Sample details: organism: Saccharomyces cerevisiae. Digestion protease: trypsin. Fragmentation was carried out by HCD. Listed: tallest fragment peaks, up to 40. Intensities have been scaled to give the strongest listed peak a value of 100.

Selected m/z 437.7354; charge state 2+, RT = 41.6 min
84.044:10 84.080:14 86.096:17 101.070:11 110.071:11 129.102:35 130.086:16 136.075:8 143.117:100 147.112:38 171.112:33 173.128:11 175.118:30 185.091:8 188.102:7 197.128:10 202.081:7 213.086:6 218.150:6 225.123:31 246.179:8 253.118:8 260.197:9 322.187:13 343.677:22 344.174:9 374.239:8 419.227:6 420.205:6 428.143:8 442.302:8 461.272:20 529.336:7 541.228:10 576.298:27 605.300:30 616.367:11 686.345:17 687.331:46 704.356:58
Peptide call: AVQDSNLK, probability 99%
Theoretical neutral mass: 873.4556 Da; Error: +0.7 ppm; Share of listed intensity explained: 66%; Cleavages seen: 6 of 7; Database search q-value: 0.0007; Precursor neutral mass: 873.456 Da
Fragment matches: {"147.112": "y1", "260.197": "y2", "374.239": "y3", "461.272": "y4", "576.298": "y5", "704.356": "y6", "171.112": "b2", "129.102": "y1-H2O", "130.086": "y1-NH3", "686.345": "y6-H2O", "687.331": "y6-NH3", "343.677": "y6-H2O^2+", "143.117": "a2", "202.081": "internal SN", "84.044": "Q-NH3 immonium", "84.080": "K-NH3 immonium", "86.096": "L/I immonium", "101.070": "Q immonium"}